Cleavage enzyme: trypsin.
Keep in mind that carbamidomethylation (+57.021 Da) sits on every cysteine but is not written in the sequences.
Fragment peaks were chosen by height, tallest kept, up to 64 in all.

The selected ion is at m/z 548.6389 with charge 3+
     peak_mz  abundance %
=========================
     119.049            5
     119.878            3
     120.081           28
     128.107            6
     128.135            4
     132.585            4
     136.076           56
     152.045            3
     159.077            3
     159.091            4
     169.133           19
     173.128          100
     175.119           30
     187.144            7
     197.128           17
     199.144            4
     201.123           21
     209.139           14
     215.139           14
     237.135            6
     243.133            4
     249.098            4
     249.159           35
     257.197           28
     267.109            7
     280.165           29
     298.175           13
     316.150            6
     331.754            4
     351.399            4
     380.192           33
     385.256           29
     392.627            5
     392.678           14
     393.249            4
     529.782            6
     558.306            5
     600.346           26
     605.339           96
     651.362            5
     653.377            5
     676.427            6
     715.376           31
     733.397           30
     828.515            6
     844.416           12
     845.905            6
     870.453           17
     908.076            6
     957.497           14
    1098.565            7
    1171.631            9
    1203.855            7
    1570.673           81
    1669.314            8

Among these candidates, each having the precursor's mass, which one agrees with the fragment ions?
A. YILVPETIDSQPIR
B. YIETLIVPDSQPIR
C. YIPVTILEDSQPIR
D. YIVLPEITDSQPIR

C, peptide YIPVTILEDSQPIR.

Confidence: confident, 99%
Fragment matches: 175.119 -> y1, 385.256 -> y3, 600.346 -> y5, 715.376 -> y6, 844.416 -> y7, 957.497 -> y8, 1171.631 -> y10, 249.159 -> a2, 280.165 -> int. PVT-H2O, 298.175 -> int. PVT, 136.076 -> imm(Y)
Probable second peptide in the scan: SLLEHVVSLDIDHQPAYVR, 4+, precursor 548.54. Ions: 201.123 -> b2, 605.339 -> y5, 733.397 -> y6, 870.453 -> y7, 1098.565 -> y9